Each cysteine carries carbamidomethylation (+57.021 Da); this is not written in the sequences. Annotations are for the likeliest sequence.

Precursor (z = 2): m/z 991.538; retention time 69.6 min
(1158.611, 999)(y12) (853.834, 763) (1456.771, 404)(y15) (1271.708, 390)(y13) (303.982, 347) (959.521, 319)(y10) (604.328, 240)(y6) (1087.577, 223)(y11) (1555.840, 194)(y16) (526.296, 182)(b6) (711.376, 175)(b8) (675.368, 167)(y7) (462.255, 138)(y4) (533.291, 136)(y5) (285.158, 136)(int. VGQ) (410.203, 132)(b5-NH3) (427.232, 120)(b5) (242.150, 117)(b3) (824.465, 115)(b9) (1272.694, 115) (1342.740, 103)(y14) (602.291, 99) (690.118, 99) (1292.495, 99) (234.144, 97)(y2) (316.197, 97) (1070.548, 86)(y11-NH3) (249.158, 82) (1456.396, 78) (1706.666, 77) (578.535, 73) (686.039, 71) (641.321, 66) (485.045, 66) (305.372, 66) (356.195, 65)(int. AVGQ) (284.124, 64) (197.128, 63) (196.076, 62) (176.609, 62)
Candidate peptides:
* AAVGQVNAIAQGNLAAADLSK: high
Theoretical neutral mass: 1981.0593 Da
Matched intensity: 65%
Bonds covered: 13 of 20
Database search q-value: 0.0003
Protein match: Cytochrome b-c1 complex subunit 2, mitochondrial (uqcrc2b, Q6IQ59)

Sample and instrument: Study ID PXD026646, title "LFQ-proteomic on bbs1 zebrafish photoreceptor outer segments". Sample origin: Danio rerio. Outer segments isolated from dissected retinae, sucrose gradient enrichment, iST kit digestion (trypsin), iRT spike-in; nanoLC C18 (M-Class) on Q Exactive HF-X, DDA top20 HCD, label-free quantification. The sample: material: photoreceptor outer segments (retina); genotype: wild type sibling; time: adult, 5 months; extract: sucrose gradient enriched outer segments. Proteins were proteolysed with trypsin. Fragmentation: HCD.